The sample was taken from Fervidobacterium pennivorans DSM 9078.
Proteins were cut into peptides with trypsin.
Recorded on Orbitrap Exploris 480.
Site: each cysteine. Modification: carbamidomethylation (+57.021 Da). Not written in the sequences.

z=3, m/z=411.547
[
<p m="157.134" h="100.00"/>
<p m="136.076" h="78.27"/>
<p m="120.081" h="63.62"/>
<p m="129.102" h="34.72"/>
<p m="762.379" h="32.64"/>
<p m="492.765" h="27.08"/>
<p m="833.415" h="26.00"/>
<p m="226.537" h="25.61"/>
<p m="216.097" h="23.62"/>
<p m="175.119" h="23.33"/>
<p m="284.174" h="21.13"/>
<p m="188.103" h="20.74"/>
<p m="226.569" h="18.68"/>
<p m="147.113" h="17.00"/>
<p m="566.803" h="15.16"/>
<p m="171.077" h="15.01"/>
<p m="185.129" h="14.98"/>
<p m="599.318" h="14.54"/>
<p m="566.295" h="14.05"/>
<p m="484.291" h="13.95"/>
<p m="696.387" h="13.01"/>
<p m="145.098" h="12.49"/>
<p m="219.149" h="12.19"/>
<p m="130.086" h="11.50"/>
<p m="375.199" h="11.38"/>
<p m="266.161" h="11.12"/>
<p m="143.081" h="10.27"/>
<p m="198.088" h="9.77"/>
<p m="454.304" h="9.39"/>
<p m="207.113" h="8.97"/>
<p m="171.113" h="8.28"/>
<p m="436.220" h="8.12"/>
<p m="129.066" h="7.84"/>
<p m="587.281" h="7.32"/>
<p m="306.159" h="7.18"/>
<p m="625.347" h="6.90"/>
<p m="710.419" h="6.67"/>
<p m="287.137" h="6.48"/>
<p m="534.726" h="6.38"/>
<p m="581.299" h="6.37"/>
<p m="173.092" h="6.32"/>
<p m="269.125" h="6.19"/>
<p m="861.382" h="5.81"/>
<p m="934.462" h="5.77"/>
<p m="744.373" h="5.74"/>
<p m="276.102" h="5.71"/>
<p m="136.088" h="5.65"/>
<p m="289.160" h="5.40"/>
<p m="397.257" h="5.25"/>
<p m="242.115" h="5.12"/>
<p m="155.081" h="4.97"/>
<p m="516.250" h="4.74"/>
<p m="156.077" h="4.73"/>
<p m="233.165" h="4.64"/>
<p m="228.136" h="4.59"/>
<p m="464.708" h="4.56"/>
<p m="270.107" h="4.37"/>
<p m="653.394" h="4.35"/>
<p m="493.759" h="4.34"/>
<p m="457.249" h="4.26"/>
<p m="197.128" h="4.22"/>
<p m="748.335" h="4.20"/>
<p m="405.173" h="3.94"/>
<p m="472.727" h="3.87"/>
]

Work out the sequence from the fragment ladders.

The precursor ion (m/z 411.547, charge 3+) has a neutral mass of 1231.619 Da.

Take water plus a proton (19.018) as the start and read the y series from the C-terminus:
y1 147.113: +128.095 = K
y2 284.174: +137.061 = H
y3 397.257: +113.083 = L/I
y4 484.291: +87.034 = S
y5 599.318: +115.027 = D
y6 762.379: +163.061 = Y
y7 833.415: +71.036 = A
y8 934.462: +101.047 = T
Gap between the last y ion and the whole peptide (MH+): 298.16 = a gap, not read here

These steps get as far as <gap 298.16>TAYDSLHK, leaving the gaps open. L is written for L/I.

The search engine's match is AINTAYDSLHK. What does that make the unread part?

The gap of 298.16 is AIN, calculated 298.164.
Its calculated mass is 1231.620 Da, and the precursor gives 1231.619.

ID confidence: 0.99
Marked peaks: 157.134 [a2], 136.076 [immonium Y], 129.102 [y1-H2O], 762.379 [y6], 833.415 [y7], 284.174 [y2], 147.113 [y1], 185.129 [b2], 599.318 [y5], 484.291 [y4], 130.086 [y1-NH3], 266.161 [y2-H2O], 287.137 [internal NTA], 581.299 [y10++], 269.125 [internal NTA-H2O], 934.462 [y8], 744.373 [y6-H2O], 397.257 [y3], 516.250 [y9-NH3++]